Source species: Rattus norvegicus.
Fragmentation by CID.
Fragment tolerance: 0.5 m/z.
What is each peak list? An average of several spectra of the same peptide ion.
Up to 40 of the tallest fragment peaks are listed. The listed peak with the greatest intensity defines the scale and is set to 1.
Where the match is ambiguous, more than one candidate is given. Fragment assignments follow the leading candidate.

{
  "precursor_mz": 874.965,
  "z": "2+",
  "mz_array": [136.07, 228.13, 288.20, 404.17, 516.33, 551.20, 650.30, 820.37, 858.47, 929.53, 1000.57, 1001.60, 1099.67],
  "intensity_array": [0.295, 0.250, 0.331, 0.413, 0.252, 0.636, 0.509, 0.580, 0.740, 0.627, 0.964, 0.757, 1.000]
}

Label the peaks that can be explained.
{"288.20": "y2", "516.33": "y4", "858.47": "y7", "929.53": "y8", "1000.57": "y9", "1099.67": "y10", "404.17": "b3", "551.20": "b4", "650.30": "b5", "820.37": "b7", "136.07": "Imm-Y", "1001.60": "y9 M+1"}

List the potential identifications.
Q[Gln->pyro-Glu]EYFVVAATLQDIIR
Chance of being right: 0.99

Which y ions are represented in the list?
y2, y4, y7, y8, y9 and y10.

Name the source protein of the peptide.
Glycogen phosphorylase, muscle form (Pygm, P09812), residues 296 to 310 (shared; other genes: 1).

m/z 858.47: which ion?
The ion observed at m/z 858.47 is y7. It represents the last 7 residues (TLQDIIR), charge 1+.

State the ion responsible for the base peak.
m/z 1099.67 represents y10, namely the last 10 residues (VAATLQDIIR), charge 1+.